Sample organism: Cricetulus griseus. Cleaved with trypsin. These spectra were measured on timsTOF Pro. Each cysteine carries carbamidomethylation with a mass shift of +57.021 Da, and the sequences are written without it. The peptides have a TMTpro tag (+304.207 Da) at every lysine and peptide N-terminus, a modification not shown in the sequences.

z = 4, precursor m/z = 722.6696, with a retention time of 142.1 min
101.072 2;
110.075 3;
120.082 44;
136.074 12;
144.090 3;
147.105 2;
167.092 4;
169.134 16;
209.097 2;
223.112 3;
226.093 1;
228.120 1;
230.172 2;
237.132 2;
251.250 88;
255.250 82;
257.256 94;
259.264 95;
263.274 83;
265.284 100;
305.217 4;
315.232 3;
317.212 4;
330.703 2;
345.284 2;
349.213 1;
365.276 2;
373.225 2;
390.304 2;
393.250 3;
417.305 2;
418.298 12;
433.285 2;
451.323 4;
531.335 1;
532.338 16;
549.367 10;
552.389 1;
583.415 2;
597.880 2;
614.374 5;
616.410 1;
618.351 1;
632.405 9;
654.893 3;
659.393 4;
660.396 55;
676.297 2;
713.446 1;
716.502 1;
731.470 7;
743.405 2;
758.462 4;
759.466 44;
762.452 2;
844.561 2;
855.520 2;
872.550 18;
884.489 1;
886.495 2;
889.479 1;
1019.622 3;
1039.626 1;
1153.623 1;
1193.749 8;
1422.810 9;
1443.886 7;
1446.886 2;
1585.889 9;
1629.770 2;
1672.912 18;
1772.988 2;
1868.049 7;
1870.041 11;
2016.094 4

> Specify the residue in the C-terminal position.
Residue: lysine (K).

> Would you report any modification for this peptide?
Modifications to report: none.

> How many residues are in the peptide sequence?
16 residues.

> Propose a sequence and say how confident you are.
1. LNQVIFPVSYNDKFYK (99%)

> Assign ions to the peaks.
101.072 -> Imm-Q, 120.082 -> Imm-F, 136.074 -> Imm-Y, 390.304 -> a1, 418.298 -> b1, 451.323 -> y1, 532.338 -> b2, 614.374 -> y2, 632.405 -> a3, 654.893 -> y5(2+), 660.396 -> b3, 731.470 -> a4, 759.466 -> b4, 855.520 -> b5-NH3, 872.550 -> b5, 886.495 -> y9(2+), 1019.622 -> b6, 1193.749 -> y4, 1422.810 -> y6, 1585.889 -> y7, 1672.912 -> y8, 2016.094 -> y11

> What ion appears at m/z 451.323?
You are looking at y1 at m/z 451.323, which corresponds to the last residue (K), charge 1+.

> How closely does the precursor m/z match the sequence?
Referenced to the computed m/z of 722.6689, the error is +1.0 ppm.

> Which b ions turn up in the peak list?
b1, b2, b3, b4, b5 and b6.

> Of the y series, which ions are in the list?
y1, y2, y4, y5, y6, y7, y8, y9 and y11.